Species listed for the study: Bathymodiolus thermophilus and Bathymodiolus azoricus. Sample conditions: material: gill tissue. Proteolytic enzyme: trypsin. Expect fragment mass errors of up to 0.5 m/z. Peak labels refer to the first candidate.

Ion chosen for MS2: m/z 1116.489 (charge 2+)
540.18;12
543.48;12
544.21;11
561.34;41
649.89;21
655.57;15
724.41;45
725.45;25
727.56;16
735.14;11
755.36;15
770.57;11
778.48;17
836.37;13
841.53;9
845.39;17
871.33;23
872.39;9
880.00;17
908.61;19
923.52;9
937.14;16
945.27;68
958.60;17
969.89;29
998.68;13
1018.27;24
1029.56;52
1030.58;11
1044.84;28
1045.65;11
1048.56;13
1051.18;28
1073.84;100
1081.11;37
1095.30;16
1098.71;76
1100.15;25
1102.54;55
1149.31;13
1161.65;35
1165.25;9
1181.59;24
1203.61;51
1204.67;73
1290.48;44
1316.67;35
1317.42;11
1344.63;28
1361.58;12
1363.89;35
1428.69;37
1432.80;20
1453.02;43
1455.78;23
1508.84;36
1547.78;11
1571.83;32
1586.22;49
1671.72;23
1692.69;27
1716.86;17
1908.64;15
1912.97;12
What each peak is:
561.34  y5
724.41  y6
871.33  y7
958.60  y8
1102.54  y10
1203.61  y11
1316.67  y12
1716.86  y16
945.27  y18²⁺
1029.56  b10
1361.58  b14
1508.84  b15
1671.72  b16
649.89  y12-H2O²⁺
725.45  y6+i
872.39  y7+i
1030.58  b10+i
Possible identities:
1) DLDGDGDLDLTSGSFYGTNNR, probability 90%
Modified residues: none
Elemental formula: C92H138N26O39
Calculated monoisotopic mass: 2230.9614 Da